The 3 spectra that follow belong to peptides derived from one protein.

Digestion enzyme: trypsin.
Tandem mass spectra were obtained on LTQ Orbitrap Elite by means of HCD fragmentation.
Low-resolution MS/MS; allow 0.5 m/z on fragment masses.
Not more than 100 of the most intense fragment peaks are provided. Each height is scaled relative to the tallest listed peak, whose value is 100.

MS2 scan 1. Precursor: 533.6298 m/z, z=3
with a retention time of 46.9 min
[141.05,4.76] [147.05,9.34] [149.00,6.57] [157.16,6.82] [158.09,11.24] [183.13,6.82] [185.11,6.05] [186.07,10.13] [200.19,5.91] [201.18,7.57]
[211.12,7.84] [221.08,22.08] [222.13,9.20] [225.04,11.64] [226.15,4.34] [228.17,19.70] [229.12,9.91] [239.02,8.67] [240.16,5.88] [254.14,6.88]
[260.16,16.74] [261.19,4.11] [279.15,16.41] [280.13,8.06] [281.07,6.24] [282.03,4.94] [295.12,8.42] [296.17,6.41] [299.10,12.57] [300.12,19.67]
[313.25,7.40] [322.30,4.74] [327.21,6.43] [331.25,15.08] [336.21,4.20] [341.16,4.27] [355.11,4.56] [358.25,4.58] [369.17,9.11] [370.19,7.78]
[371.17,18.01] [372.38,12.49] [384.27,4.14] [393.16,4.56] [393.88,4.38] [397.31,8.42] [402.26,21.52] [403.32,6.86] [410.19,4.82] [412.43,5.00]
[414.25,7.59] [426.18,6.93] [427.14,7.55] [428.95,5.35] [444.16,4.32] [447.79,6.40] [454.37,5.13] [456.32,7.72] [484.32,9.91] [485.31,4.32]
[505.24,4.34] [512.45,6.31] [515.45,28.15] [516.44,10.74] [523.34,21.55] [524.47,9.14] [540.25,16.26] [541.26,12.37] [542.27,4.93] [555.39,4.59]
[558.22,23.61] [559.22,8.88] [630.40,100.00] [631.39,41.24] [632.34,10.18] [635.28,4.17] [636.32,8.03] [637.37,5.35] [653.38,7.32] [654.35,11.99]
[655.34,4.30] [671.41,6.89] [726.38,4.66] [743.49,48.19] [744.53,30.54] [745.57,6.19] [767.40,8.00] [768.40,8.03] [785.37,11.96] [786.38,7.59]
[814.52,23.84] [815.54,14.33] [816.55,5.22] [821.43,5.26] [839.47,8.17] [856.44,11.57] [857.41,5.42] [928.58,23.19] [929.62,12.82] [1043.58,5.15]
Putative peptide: LNADGSINALDIAALK (0.99)
Labelled peaks: 147.05 y1, 200.19 a2, 211.12 b2-NH3, 228.17 b2, 260.16 y2, 299.10 b3, 313.25 y3-H2O, 331.25 y3, 393.16 b8 2+, 402.26 y4, 403.32 y4 iso1, 414.25 b4, 515.45 y5, 516.44 y5 iso1, 540.25 b6-H2O, 558.22 b6, 559.22 b6 iso1, 630.40 y6, 631.39 y6 iso1, 653.38 b7-H2O, 654.35 b7-NH3, 655.34 b7-NH3 iso1, 671.41 b7, 743.49 y7, 767.40 b8-H2O, 768.40 b8-NH3, 785.37 b8, 786.38 b8 iso1, 814.52 y8, 815.54 y8 iso1, 856.44 b9, 857.41 b9 iso1, 928.58 y9, 929.62 y9 iso1

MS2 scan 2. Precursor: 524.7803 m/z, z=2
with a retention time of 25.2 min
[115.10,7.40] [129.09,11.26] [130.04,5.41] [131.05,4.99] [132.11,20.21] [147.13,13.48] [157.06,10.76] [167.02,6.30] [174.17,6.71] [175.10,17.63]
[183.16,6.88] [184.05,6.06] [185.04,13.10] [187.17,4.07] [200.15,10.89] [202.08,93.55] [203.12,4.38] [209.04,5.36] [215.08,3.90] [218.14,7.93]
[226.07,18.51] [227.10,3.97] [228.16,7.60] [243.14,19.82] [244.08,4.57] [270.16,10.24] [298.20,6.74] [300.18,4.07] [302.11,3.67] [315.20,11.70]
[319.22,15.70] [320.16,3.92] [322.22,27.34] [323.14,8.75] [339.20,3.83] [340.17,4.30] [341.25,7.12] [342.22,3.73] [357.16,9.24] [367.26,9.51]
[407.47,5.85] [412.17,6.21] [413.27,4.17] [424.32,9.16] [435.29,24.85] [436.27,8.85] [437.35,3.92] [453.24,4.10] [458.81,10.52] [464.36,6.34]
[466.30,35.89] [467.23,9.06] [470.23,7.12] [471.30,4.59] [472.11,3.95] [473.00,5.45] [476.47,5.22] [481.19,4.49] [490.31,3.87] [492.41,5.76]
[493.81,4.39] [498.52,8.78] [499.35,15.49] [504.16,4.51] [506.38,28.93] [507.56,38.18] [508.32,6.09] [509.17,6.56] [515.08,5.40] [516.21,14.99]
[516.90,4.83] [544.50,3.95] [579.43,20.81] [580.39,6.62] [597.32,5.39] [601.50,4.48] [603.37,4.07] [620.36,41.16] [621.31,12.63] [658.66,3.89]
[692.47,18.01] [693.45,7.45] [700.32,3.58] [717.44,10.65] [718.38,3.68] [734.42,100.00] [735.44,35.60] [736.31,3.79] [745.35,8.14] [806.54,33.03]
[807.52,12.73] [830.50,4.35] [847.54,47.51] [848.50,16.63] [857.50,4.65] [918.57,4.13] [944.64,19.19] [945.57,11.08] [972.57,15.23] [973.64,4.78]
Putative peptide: SNINNALFR (0.99)
Labelled peaks: 157.06 y1-H2O, 174.17 a2, 175.10 y1, 185.04 b2-NH3, 202.08 b2, 298.20 b3-NH3, 315.20 b3, 322.22 y2, 412.17 b4-NH3, 424.32 y7 2+, 435.29 y3, 436.27 y3 iso1, 506.38 y4, 597.32 b6-NH3, 603.37 y5-NH3, 620.36 y5, 621.31 y5 iso1, 734.42 y6, 735.44 y6 iso1, 830.50 y7-NH3, 847.54 y7, 848.50 y7 iso1, 857.50 b8-NH3

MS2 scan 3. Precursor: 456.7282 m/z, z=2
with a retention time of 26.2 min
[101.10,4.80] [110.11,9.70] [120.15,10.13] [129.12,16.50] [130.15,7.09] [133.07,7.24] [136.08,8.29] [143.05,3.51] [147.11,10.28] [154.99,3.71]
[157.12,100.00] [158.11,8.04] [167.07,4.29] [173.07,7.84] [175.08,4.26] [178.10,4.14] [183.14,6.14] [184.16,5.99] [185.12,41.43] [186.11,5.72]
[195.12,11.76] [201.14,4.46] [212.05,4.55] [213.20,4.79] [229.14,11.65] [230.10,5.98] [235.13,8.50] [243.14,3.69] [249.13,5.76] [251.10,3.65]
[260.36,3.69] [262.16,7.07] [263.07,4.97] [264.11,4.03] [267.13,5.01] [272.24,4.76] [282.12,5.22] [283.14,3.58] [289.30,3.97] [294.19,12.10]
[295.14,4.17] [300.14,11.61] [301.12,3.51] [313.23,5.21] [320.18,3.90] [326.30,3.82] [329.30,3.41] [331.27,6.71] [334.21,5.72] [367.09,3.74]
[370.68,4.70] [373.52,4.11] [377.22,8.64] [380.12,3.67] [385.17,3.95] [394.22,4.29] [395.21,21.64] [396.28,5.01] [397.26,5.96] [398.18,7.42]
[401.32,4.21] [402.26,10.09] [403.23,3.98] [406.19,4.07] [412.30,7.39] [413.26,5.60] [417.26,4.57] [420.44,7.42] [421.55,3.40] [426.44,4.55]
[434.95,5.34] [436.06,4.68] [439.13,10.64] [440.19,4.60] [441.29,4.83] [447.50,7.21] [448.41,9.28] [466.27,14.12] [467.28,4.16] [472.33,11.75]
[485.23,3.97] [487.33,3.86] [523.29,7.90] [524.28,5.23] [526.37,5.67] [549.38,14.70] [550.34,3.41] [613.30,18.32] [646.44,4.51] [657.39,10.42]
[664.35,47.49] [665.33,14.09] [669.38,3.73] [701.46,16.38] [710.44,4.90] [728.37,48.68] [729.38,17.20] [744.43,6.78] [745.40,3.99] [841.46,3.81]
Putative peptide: ALDFATM(ox)K (0.99)
Labelled peaks: 120.15 F immonium, 129.12 y1-H2O, 147.11 y1, 157.12 a2, 167.07 b2-H2O, 185.12 b2, 272.24 a3, 282.12 b3-H2O, 294.19 y2, 300.14 b3, 377.22 y3-H2O, 395.21 y3, 396.28 y3 iso1, 466.27 y4, 467.28 y4 iso1, 613.30 y5, 728.37 y6, 729.38 y6 iso1, 841.46 y7

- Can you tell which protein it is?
  Endo-1,4-beta-xylanase (Ccel_0750, B8I7X1, Ruminiclostridium cellulolyticum).

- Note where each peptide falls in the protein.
  SNINNALFR (67-75), LNADGSINALDIAALK (239-254), ALDFATMK (281-288).

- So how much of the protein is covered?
  33/298 residues (11%).